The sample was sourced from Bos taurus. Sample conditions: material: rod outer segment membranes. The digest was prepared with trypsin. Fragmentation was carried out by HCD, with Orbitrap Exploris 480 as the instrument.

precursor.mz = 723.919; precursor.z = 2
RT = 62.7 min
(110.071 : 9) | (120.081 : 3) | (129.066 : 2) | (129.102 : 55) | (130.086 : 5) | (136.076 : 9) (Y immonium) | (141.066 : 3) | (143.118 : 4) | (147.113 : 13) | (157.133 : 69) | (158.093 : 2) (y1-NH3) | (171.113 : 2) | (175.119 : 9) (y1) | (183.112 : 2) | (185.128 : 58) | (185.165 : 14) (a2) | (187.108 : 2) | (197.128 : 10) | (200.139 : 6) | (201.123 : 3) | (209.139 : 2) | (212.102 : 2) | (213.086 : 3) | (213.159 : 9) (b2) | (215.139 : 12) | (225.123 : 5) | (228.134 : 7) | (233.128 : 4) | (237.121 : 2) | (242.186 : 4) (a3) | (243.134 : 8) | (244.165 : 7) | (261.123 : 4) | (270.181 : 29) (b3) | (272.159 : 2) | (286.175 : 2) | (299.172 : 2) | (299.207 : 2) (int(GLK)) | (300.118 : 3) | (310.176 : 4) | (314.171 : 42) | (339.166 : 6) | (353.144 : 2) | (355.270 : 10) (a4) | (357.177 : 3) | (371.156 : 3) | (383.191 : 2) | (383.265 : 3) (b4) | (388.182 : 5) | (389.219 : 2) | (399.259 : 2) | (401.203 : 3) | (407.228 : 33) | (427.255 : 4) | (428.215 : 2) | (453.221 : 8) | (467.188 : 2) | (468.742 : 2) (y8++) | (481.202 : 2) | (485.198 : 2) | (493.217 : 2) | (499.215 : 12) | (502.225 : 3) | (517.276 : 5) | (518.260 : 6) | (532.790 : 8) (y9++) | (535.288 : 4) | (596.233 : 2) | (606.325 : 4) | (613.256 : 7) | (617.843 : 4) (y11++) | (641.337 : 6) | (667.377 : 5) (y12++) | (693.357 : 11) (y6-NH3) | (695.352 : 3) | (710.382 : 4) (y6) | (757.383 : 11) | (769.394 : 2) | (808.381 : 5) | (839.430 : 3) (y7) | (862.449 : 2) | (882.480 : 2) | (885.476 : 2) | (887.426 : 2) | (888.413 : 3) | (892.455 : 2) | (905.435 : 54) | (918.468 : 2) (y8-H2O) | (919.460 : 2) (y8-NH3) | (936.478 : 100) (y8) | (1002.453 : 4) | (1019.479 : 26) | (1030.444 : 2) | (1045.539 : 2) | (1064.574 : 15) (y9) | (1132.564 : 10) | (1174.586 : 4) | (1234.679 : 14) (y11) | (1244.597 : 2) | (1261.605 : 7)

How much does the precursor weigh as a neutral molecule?
(m/z − 1.00728) × 2 = 1445.823 Da.

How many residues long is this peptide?
Its length is 13 residues.

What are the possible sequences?
IVGLKPETTYAVR
Est. probability: 0.99

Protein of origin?
Neural cell adhesion molecule 1 (NCAM1, P31836), residues 572 to 584; number of other genes with the same peptide: 1.

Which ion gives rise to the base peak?
The m/z 936.478 peak is y8, meaning the last 8 residues (PETTYAVR), charge 1+.

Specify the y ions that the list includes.
y1, y6, y7, y8, y9, y11 and y12.